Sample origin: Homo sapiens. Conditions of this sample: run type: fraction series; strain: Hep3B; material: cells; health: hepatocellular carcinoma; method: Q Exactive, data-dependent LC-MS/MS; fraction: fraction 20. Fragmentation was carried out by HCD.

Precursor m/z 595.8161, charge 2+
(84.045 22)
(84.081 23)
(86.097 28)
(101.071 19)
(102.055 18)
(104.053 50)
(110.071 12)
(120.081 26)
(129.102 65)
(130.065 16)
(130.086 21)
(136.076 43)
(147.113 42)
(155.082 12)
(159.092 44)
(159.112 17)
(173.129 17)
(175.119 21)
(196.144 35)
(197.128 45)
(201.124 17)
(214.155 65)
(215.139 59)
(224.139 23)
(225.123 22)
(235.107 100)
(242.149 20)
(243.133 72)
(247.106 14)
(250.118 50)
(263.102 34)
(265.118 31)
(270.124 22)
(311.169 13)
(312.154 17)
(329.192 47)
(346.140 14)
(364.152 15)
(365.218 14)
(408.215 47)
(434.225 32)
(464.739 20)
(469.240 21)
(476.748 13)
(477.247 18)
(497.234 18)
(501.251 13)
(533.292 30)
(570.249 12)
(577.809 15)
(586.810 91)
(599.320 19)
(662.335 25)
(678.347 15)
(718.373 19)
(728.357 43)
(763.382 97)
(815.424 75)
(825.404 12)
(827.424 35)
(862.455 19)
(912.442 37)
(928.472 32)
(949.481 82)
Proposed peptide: QLSVTEVGTEK (prob. 0.99)
Mods: none
Elemental formula: C50H87N13O20
Mass error: -1.2 ppm
Intensity explained: 38%
Protein: Afadin (AFDN, P55196)
Position in protein: 422-432
Neutral mass: 1189.618 Da
Residues the ladder does not order: Q1-L2, G8-E10
Fragment annotation: 763.382 (y7); 586.810 (precursor-H2O++); 949.481 (y9); 214.155 (a2); 129.102 (y1-H2O); 147.113 (y1); 434.225 (y4); 533.292 (y5); 86.097 (imm(L/I)); 662.335 (y6); 224.139 (b2-H2O); 84.081 (imm(K-NH3)); 225.123 (b2-NH3); 84.045 (imm(E-H2O)); 130.086 (y1-NH3); 242.149 (b2); 862.455 (y8); 101.071 (a1); 102.055 (imm(E)); 312.154 (b3-NH3); 311.169 (b3-H2O)
Probably co-isolated: DFTVEHDSLK, 2+, precursor 595.79. Ions: 263.102 (b2); 364.152 (b3); 728.357 (y6); 827.424 (y7); 928.472 (y8)